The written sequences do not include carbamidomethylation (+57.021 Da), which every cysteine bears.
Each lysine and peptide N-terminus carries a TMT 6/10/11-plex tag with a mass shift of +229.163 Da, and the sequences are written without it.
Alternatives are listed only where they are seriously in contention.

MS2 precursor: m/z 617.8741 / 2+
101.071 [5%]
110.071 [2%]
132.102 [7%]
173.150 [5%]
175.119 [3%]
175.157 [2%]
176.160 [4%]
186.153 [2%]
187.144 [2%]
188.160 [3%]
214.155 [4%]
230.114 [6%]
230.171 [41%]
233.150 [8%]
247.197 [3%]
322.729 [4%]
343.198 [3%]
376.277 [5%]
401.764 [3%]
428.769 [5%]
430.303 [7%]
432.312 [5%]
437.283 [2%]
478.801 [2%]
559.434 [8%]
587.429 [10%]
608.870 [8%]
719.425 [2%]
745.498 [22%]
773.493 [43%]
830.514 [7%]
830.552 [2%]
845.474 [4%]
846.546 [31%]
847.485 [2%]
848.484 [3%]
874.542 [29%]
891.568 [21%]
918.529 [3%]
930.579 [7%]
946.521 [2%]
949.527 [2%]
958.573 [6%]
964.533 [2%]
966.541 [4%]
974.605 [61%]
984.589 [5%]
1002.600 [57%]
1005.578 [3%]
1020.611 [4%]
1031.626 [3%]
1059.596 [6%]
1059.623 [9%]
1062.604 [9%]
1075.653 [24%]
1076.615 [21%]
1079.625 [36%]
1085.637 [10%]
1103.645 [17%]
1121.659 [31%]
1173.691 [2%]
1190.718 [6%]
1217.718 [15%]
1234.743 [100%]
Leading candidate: KGETQTL
Chance of being right: 0.95
Other contenders: none in contention
Chemical formula: C48[13C]8H97N11[15N]2O17 | Calculated monoisotopic mass: 1233.7334 Da | Mass error: +0.2 ppm | Intensity explained: 64% | Bonds covered: 5 of 6 | Source protein: Gamma-glutamylcyclotransferase (GGCT, O75223) | Protein positions: 182-188 | Precursor neutral mass: 1233.734 Da
Matched peaks: 1234.74 parent, 974.61 a5, 1002.60 b5, 773.49 b3, 230.17 tag ion, 846.55 a4, 874.54 b4, 1075.65 a6, 745.50 a3, 1103.65 b6, 1085.64 b6-H2O, 587.43 b1, 608.87 parent-H2O^2, 233.15 y2, 559.43 a1, 132.10 y1, 428.77 b4-H2O^2, 984.59 b5-H2O, 101.07 immonium Q, 343.20 y3-H2O

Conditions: The sample analysed here came from Homo sapiens. Conditions of this sample: strain: iPSC line with NKX2-1 GFP and SFTPC tdTomato reporters; material: iPSC-derived alveolar epithelial type 2 cells; genotype: doxycycline-inducible KRAS G12D in AAVS1; extract: whole proteome; tmt mix: doxycycline vs vehicle. Peptides were produced with trypsin as the protease. The mass spectrometer used for acquisition was Q Exactive HF-X. Where isotope peaks gave a fragment's charge, it was converted to its singly charged m/z.